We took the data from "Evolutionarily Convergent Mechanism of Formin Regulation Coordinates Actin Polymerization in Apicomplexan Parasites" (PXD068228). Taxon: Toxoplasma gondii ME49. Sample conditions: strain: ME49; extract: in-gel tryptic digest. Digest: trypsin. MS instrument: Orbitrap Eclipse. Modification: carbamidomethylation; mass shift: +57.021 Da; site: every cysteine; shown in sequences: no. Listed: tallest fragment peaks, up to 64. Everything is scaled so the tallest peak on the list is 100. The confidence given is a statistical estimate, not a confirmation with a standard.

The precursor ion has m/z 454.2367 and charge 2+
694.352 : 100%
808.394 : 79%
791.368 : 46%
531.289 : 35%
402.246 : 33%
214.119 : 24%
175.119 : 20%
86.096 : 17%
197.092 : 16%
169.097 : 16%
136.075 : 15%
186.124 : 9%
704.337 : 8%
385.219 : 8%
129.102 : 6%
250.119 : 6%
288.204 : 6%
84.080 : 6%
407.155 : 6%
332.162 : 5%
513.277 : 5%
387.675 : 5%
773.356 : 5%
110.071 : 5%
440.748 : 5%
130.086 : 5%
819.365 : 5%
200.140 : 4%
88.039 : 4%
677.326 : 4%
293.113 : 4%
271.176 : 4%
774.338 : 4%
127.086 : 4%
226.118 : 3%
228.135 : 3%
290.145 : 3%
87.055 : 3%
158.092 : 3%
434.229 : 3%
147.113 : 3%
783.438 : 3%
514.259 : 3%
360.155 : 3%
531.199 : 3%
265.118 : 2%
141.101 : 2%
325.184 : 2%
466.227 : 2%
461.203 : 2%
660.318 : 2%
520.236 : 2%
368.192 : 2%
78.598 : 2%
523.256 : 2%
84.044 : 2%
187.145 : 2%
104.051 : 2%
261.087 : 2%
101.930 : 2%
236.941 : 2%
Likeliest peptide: VNYENLR (confident)
Mods: none
Chemical formula: C39H62N12O13
Calculated monoisotopic mass: 906.4559 Da
Error: +3.2 ppm
Share of listed intensity explained: 77%
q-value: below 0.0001
From protein: Rhoptry neck protein RON5 (RON5, S8ERS3)
Protein's organism: Toxoplasma gondii
Ions assigned:
y1	175.119
y2	288.204
y3	402.246
y4	531.289
y5	694.352
y6	808.394
b2	214.119
y1-NH3	158.092
y2-NH3	271.176
y3-NH3	385.219
y4-H2O	513.277
y4-NH3	514.259
y5-NH3	677.326
y6-NH3	791.368
b2-NH3	197.092
b3-NH3	360.155
a2	186.124
internal-NL-CO	200.140
internal-NL	228.135
internal-YE-CO	265.118
internal-YE	293.113
internal-NYE	407.155
Imm-E-H2O	84.044
Imm-L/I	86.096
Imm-N	87.055
Imm-Y	136.075